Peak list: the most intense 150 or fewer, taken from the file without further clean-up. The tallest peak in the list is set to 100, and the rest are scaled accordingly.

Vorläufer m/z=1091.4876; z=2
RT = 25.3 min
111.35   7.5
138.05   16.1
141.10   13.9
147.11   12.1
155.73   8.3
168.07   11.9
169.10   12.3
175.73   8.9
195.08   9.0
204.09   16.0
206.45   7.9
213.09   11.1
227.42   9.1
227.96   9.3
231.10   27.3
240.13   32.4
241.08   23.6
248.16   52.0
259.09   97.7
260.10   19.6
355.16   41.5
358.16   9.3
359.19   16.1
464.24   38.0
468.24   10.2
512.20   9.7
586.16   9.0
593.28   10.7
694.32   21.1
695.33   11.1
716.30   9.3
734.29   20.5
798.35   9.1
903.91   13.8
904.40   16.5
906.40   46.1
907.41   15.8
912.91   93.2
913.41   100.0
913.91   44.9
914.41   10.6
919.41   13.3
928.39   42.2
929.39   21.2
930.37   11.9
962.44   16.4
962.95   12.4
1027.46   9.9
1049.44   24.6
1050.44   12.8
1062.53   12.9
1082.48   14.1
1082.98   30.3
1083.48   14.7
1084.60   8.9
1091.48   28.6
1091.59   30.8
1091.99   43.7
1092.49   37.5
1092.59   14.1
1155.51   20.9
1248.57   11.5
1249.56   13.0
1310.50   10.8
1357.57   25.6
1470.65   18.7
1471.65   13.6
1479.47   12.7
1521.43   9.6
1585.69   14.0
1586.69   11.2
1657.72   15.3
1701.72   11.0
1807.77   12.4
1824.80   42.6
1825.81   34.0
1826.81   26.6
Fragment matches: 147.11 -> y(1) | 248.16 -> y(2) | 464.24 -> y(4) | 593.28 -> y(5) | 694.32 -> y(6) | 928.39 -> y(8) | 1357.57 -> y(12) | 1470.65 -> y(13) | 1585.69 -> y(14) | 1824.80 -> y(17) | 912.91 -> y(17)^2+ | 962.44 -> y(18)^2+ | 259.09 -> b(2) | 358.16 -> b(3) | 1027.46 -> b(10) | 1155.51 -> b(11) | 359.19 -> y(3)-H2O | 1807.77 -> y(17)-NH3 | 903.91 -> y(17)-H2O^2+ | 241.08 -> b(2)-H2O | 1701.72 -> b(16)-NH3 | 231.10 -> a(2) | 1082.48 -> precursor-H2O^2+ | 1082.98 -> precursor-NH3^2+ | 1091.48 -> precursor^2+ | 141.10 -> internal-PA-CO | 169.10 -> internal-PA | 240.13 -> internal-PAA | 355.16 -> internal-PAAD | 468.24 -> internal-PAADL | 260.10 -> b(2) 13C | 695.33 -> y(6) 13C | 913.41 -> y(17)^2+ 13C | 913.91 -> y(17)^2+ 13C2 | 914.41 -> y(17)^2+ 13C3 | 929.39 -> y(8) 13C | 1083.48 -> precursor-NH3^2+ 13C | 1091.99 -> precursor^2+ 13C | 1092.49 -> precursor^2+ 13C2 | 1471.65 -> y(13) 13C | 1586.69 -> y(14) 13C | 1825.81 -> y(17) 13C | 1826.81 -> y(17) 13C2
Rank 1: EEVPAADLSDQVPDTESETK with a sodium ion in place of a proton (+21.982 Da); the site is not settled
Assignment confidence: 0.90
Species: Bos taurus | Precursor neutral mass: 2180.961 Da

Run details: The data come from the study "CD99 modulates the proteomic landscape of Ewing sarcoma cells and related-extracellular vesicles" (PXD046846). This sample is of Homo sapiens origin. Vesicles precipitated from 24 h conditioned medium (vesicle-depleted serum) with ExoQuick-TC, desalted, RIPA lysis, acetone precipitation, reduction/alkylation, trypsin digestion; C18 UHPLC, Q Exactive Plus, positive mode, data-dependent top 10 HCD, label-free MaxQuant quantification. Proteins were proteolysed with trypsin.